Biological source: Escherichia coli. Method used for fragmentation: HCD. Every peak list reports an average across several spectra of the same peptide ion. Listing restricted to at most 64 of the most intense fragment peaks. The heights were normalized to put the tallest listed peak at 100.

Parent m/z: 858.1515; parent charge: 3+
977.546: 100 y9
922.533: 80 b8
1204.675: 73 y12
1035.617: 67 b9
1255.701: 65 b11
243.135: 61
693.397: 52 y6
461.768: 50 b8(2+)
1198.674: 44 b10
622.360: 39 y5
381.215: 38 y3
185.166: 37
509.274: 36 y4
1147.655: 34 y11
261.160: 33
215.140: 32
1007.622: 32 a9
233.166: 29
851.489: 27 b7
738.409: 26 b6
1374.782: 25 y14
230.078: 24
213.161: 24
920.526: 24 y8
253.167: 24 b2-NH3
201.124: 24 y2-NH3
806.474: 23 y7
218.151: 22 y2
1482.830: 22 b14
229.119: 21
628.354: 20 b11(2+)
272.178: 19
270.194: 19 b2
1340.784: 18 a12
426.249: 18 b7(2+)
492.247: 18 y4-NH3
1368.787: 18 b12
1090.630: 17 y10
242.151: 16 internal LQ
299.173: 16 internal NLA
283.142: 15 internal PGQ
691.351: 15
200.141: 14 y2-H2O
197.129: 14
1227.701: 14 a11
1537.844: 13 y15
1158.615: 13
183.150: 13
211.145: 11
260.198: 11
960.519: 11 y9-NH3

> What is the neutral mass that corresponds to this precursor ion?
2571.433 Da, which is the difference m/z − 1.00728 multiplied by 3.

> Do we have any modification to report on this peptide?
The answer is no.

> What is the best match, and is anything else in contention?
  IRPGQWIAIYGLGGLGNLALQYAK 0.99

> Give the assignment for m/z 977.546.
The ion y9 gives the peak at m/z 977.546; it corresponds to the last 9 residues (GNLALQYAK), charge 1+.

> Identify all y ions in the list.
y2, y3, y4, y5, y6, y7, y8, y9, y10, y11, y12, y14 and y15.

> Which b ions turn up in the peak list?
b2, b6, b7, b8, b9, b10, b11, b12 and b14.

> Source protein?
Alcohol dehydrogenase, propanol-preferring (adhP, P39451), residues 159 to 182.